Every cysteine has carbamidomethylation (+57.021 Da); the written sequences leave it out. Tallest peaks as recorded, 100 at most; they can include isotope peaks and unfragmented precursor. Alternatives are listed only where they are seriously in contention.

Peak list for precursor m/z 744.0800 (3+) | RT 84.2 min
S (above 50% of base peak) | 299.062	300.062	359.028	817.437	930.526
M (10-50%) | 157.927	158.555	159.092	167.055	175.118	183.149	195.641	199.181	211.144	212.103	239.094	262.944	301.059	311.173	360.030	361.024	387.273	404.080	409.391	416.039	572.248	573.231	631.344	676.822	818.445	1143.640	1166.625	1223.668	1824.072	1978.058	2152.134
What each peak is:
175.118  y1 +R
387.273  y3 +LV
631.344  y5 +ED
817.437  y7 +SV
930.526  y8 +L
1143.640  y10 +NV
1223.668  y11-NH3
199.181  a2
311.173  internal PNV
818.445  y7 13C
Best hit: LLTVLESAYPNVLSVEDLVR
Assignment confidence: very likely, 90%
Mods: none; Chemical formula: C101H168N24O32; Calculated mass: 2229.2256 Da; Error: -3.4 ppm; Explained intensity: 37%; Protein: Winged helix-turn-helix domain-containing protein (RRG08_058177, A0AAE0Y298); Precursor neutral mass: 2229.218 Da; Order not fixed by the main ion series: L1-P10, N11-V12, S14-V15, E16-D17, L18-V19

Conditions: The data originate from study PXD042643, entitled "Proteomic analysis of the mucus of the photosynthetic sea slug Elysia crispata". Source species: Elysia crispata. The study characterises the protein composition of mucus secreted by the photosynthetic sea slug Elysia crispata. Mucus was collected from laboratory-reared adults as three pooled samples (seven animals each) to assess sampling reproducibility and annotate mucus protein functions. Sample details: material: mucus; time: adult. Proteins were subjected to digestion with trypsin. Peptides were fragmented with HCD and the spectra were recorded on Q Exactive.